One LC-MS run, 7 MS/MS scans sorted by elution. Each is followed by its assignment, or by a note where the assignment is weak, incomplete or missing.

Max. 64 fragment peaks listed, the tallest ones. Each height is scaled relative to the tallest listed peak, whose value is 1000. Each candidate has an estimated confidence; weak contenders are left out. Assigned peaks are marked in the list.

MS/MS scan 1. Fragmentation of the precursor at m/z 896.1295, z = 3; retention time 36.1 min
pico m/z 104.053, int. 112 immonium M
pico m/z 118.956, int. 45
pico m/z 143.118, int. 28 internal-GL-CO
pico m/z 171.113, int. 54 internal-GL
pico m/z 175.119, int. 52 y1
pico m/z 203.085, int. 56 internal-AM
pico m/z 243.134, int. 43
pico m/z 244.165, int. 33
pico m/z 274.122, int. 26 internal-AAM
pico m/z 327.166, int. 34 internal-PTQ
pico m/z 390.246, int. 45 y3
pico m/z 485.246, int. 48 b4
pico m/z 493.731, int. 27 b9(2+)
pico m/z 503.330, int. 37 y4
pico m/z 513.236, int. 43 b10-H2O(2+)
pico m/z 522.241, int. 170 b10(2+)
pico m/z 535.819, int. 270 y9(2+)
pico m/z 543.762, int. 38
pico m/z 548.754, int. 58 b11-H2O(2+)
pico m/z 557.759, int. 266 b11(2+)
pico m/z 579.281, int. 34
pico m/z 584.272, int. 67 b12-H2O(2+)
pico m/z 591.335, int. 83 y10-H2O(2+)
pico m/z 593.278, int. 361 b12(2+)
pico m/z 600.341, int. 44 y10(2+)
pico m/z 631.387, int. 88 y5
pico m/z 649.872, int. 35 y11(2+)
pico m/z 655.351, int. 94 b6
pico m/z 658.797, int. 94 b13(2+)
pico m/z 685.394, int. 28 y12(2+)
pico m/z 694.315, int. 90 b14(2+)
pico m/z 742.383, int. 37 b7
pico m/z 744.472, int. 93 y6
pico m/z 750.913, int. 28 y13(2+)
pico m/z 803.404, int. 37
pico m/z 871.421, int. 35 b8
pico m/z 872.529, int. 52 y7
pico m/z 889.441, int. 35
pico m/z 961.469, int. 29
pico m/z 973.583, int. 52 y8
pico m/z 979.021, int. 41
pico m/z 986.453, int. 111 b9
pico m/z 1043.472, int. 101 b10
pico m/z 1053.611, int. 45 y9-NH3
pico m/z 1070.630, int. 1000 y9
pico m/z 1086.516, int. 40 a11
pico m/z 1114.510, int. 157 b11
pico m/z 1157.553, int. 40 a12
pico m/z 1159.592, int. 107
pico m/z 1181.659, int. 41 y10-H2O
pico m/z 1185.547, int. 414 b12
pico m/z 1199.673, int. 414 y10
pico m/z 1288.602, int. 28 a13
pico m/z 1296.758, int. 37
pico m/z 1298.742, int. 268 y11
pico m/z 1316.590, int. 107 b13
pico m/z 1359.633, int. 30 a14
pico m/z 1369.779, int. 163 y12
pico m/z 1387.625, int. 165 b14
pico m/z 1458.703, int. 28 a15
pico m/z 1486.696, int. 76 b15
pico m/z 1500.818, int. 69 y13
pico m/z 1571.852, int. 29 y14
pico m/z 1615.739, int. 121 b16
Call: RQAEGLSEDGAAMAVEPTQIQLSKR as its M+1 isotope [0.99]
Calculated monoisotopic mass: 2684.3552 Da; Share of listed intensity explained: 93%; Cleavages seen: 19 of 24

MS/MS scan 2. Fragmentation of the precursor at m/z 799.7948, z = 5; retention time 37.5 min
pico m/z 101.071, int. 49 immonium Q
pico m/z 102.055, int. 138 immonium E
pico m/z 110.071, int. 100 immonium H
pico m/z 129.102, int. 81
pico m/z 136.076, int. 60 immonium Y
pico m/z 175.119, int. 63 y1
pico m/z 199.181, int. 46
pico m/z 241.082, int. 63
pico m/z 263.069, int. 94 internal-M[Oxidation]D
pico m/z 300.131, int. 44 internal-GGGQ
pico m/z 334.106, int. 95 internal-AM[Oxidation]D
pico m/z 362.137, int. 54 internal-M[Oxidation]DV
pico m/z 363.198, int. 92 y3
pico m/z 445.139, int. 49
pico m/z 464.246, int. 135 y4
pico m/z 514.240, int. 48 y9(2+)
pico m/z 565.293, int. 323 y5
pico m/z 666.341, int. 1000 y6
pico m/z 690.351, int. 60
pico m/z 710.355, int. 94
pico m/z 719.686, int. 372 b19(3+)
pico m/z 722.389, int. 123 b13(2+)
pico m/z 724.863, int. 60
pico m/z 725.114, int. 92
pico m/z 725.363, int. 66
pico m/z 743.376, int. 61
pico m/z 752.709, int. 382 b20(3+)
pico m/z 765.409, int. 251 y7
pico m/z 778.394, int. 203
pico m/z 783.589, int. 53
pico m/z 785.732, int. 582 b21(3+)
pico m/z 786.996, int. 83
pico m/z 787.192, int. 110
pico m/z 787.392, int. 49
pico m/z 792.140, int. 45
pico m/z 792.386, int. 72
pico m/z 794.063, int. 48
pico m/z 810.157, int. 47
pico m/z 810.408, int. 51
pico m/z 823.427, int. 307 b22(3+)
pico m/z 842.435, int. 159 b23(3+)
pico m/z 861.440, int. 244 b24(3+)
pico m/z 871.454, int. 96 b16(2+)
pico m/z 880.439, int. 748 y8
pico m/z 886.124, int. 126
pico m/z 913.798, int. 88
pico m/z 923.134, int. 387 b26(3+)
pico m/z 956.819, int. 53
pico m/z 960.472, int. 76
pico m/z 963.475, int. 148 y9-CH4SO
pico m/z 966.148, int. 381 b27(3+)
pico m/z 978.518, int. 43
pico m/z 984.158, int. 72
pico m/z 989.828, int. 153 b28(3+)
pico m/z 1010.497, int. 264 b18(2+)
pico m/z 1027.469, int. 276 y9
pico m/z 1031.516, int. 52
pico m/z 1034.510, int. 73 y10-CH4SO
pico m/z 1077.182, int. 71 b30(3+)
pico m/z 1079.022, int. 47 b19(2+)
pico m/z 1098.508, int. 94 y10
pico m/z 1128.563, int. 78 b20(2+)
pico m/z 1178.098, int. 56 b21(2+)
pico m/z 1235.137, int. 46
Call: TFRTERPVNSAALSPNYDHVVLGGGQEAM[Oxidation]DVTTTSTR as its M+1 isotope [0.99]
Calculated monoisotopic mass: 3992.9287 Da; Share of listed intensity explained: 79%; Cleavages seen: 19 of 36

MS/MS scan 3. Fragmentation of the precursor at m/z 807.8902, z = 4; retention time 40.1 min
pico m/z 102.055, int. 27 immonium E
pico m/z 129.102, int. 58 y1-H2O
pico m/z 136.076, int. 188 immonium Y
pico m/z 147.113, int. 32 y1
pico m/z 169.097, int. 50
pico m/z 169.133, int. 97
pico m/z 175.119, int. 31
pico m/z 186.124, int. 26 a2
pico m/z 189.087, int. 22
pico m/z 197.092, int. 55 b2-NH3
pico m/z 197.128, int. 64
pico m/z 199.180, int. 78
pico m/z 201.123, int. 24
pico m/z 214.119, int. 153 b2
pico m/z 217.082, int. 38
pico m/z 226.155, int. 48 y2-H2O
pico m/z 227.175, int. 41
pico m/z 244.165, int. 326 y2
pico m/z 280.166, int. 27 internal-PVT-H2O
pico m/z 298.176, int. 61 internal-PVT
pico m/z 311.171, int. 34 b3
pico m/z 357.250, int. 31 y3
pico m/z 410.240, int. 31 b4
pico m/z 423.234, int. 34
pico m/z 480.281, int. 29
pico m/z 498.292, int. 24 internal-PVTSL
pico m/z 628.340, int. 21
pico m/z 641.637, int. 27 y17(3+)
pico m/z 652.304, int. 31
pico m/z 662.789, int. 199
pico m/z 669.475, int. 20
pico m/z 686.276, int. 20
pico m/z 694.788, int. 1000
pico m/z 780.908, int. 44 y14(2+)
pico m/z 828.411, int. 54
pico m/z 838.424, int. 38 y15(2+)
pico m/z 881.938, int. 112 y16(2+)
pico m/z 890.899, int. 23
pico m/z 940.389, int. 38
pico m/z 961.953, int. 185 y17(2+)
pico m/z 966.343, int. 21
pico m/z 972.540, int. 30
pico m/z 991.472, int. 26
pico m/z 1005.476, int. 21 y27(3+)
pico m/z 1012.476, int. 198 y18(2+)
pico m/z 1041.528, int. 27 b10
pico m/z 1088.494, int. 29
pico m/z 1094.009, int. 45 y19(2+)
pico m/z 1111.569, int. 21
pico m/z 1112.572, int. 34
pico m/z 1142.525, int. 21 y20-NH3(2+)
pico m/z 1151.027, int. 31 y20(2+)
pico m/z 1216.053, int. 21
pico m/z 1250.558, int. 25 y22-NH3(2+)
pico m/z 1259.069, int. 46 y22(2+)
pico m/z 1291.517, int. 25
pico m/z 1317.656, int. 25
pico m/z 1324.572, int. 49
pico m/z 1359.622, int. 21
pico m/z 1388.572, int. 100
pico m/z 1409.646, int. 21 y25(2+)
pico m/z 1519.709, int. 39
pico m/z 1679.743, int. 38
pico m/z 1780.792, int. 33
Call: VNPVTSLSENYTC[Carbamidomethyl]SDSEESSEKDKLAIPK as its M+1 isotope [0.99]
Calculated monoisotopic mass: 3226.5187 Da; Share of listed intensity explained: 45%; Cleavages seen: 14 of 28

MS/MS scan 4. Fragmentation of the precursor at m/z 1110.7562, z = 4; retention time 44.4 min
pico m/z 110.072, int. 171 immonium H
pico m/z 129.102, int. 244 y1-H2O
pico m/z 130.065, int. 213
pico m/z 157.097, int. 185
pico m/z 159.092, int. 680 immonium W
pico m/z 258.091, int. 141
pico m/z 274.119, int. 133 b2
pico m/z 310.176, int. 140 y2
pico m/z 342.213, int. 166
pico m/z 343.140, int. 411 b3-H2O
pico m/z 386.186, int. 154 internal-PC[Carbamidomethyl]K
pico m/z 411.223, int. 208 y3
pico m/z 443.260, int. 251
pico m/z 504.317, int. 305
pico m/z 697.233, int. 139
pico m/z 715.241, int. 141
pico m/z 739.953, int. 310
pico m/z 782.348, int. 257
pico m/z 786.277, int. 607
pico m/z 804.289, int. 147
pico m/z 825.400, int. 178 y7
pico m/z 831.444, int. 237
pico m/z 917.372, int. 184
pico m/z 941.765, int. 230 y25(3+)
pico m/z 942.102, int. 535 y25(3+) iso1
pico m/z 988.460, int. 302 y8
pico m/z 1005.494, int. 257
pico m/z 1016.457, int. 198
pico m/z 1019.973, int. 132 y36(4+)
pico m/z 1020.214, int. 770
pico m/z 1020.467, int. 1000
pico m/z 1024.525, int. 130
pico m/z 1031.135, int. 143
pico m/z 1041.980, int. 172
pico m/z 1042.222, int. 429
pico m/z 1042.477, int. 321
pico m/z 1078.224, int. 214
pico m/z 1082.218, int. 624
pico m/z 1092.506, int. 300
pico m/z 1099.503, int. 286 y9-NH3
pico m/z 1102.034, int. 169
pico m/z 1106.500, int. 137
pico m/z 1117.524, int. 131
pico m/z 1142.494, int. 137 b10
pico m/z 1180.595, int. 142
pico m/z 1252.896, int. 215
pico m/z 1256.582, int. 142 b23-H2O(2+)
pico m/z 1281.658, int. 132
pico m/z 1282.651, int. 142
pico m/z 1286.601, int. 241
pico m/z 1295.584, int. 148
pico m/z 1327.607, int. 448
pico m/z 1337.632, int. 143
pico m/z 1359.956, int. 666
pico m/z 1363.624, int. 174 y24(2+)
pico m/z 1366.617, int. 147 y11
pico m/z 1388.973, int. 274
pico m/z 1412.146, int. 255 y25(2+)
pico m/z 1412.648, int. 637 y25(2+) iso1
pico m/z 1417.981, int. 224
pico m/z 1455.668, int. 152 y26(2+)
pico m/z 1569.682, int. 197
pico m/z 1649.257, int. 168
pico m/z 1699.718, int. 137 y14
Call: WSSPPQC[Carbamidomethyl]EGLPC[Carbamidomethyl]KSPPEISHGVVAHMSDSYQYGEEVTYK as its M+3 isotope [0.90]
Calculated monoisotopic mass: 4435.9824 Da; Share of listed intensity explained: 33%; Cleavages seen: 12 of 38

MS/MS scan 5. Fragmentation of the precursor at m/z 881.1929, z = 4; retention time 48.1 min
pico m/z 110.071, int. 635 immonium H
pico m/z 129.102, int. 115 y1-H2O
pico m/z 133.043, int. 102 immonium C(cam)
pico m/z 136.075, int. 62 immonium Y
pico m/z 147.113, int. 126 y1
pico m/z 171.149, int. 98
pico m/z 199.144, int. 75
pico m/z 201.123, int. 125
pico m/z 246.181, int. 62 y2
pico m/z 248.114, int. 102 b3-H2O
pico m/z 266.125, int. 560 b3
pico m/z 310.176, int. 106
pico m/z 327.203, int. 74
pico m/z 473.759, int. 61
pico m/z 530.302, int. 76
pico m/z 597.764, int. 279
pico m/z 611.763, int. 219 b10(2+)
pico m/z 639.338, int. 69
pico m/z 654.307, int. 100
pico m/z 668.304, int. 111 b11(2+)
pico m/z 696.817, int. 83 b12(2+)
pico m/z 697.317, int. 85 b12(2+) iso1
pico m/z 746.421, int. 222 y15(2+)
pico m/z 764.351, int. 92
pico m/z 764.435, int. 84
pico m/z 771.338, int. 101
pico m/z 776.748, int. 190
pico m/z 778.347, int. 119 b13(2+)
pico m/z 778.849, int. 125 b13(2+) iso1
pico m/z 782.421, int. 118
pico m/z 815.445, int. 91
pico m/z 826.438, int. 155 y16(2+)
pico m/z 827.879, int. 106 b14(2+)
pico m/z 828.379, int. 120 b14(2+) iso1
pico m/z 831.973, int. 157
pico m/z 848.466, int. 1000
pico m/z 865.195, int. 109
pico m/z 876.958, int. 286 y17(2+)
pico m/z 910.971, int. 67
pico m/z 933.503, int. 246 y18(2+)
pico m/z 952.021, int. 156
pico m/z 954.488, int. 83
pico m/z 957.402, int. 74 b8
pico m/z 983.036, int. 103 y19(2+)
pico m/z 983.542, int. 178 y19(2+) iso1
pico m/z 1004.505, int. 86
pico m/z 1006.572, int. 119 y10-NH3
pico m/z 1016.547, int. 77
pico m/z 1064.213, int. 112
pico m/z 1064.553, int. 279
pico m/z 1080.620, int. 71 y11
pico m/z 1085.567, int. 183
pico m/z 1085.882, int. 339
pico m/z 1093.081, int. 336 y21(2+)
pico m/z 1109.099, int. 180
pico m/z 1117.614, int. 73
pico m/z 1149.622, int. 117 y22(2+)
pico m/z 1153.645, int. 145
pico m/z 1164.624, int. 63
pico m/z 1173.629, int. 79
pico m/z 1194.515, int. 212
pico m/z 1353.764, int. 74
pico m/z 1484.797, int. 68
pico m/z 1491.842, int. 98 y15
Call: AGHPFM[Oxidation]WNQHLGYVLTC[Carbamidomethyl]PSNLGTGLRGGVHVK as its M+2 isotope [0.65]; else AGHPFMW[Oxidation]NQHLGYVLTC[Carbamidomethyl]PSNLGTGLRGGVHVK as its M+2 isotope [0.25]
The fragments leave the site open.

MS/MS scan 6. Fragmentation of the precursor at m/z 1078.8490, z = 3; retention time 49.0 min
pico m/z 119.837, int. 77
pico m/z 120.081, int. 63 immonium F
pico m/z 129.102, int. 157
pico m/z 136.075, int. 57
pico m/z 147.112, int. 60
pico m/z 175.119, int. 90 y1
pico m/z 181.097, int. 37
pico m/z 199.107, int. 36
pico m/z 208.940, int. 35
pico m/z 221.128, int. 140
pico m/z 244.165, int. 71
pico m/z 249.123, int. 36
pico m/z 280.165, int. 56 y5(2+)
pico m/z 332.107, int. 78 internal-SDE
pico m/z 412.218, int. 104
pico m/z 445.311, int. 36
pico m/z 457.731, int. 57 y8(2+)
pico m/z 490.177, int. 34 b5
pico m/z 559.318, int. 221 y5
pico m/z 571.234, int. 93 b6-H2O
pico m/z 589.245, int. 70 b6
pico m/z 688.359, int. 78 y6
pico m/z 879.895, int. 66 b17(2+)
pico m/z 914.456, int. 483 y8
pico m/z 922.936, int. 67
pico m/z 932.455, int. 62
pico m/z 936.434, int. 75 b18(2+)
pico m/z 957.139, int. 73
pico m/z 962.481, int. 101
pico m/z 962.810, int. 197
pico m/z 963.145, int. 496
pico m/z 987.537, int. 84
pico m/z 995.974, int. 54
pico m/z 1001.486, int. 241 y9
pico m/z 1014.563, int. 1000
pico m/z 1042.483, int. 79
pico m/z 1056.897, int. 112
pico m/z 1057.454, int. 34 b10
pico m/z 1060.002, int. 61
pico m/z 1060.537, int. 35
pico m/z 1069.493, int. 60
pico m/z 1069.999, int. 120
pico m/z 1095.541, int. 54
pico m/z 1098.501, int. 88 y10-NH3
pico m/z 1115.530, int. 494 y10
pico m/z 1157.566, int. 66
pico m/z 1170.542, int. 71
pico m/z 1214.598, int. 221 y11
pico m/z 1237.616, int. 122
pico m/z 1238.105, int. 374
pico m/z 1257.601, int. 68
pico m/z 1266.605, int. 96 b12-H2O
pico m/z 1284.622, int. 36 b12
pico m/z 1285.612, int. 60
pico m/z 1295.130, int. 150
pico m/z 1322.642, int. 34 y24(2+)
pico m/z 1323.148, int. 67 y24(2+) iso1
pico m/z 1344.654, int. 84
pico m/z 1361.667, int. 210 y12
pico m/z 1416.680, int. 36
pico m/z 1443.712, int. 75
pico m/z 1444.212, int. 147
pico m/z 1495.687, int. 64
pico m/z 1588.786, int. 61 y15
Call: ASDESVLSMHKVC[Carbamidomethyl]EAGGLFVNSPEEPSLSR as its M+2 isotope [0.90]
Calculated monoisotopic mass: 3231.5176 Da; Share of listed intensity explained: 39%; Cleavages seen: 14 of 29

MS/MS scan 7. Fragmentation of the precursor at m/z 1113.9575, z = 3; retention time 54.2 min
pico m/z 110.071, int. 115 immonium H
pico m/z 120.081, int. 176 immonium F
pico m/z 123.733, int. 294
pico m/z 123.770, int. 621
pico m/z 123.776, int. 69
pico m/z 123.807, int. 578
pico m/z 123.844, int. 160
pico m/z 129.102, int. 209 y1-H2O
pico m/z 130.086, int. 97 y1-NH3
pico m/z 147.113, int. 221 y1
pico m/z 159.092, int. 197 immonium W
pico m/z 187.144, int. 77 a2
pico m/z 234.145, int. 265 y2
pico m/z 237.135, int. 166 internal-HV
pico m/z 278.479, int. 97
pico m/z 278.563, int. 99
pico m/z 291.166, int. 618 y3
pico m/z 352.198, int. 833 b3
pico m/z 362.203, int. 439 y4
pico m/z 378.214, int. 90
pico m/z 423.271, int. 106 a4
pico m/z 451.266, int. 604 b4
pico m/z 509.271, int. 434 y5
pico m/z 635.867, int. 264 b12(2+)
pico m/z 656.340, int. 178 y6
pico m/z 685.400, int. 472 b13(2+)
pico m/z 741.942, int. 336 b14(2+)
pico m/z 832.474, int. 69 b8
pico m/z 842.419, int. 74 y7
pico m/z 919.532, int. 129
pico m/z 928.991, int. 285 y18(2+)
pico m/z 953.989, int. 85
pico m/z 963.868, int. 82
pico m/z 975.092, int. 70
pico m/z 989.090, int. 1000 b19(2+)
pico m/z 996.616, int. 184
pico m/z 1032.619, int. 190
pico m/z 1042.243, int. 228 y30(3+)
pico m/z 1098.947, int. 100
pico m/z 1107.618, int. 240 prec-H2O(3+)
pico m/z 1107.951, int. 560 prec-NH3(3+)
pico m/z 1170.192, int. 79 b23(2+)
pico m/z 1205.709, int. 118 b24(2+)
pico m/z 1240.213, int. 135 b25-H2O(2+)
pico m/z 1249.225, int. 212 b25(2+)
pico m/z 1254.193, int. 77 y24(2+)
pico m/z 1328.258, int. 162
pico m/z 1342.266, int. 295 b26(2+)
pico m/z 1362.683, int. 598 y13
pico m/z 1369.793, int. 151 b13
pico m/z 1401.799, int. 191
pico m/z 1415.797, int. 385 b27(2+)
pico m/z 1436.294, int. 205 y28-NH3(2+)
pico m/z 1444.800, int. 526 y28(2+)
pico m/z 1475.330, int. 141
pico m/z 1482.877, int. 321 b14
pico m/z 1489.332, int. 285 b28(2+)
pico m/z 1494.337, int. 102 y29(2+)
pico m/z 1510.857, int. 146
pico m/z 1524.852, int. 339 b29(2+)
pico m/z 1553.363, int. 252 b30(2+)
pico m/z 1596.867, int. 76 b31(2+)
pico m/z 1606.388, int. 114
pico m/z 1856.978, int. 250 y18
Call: TIHVPAGRPVELVIPIAGRPPPAASWFFAGSK as its M+1 isotope [0.99]
Calculated monoisotopic mass: 3337.8452 Da; Share of listed intensity explained: 78%; Cleavages seen: 17 of 31

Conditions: The sample comes from Homo sapiens. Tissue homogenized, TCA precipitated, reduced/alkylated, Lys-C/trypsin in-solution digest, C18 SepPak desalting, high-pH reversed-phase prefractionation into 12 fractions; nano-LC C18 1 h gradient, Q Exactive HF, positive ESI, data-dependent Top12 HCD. Sample conditions: material: right atrium biopsy; clinical group: mitral valve regurgitation; fraction: 7. The protease used was trypsin. Fragmentation was done with HCD.